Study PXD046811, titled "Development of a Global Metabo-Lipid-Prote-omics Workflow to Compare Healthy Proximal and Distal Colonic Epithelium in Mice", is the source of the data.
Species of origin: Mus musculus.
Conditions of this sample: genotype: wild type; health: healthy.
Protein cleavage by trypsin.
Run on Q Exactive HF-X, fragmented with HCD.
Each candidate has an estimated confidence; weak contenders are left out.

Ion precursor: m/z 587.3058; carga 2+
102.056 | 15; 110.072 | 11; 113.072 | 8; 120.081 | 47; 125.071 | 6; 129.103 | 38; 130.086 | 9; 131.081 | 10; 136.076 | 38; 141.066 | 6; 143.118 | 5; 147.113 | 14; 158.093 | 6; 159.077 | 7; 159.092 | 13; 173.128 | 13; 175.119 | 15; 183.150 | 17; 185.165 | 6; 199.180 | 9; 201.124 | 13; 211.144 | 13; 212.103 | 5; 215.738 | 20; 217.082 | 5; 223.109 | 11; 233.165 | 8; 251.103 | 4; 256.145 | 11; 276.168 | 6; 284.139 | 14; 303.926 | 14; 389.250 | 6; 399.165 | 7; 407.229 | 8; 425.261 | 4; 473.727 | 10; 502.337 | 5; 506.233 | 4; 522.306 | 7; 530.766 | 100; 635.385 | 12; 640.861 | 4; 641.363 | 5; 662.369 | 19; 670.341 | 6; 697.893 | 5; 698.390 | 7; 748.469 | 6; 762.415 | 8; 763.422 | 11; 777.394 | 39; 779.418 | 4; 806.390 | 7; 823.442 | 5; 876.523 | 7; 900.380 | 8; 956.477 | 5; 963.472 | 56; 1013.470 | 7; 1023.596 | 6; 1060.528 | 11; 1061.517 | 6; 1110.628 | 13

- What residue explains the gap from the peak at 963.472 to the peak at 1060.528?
  Gap 97.056: proline (P), residue mass 97.053.

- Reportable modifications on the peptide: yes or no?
  Yes. What should be reported: carbamidomethylation on C5.

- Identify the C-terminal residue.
  Arginine (R)

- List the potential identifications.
  LPWDC(+57.02)LLTR
Reliability: 0.99

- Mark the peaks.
  y_1-NH3 at 158.093; imm(W) at 159.092; y_1 at 175.119; a_2 at 183.150; b_2 at 211.144; y_2 at 276.168; y_3 at 389.250; int. PWD at 399.165; y_7-NH3 2+ at 473.727; y_4 at 502.337; y_8 2+ at 530.766; y_5 at 662.369; y_6 at 777.394; y_7 at 963.472; y_8 at 1060.528

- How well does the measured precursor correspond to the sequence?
  -3.5 ppm, based on a calculated m/z of 587.3079.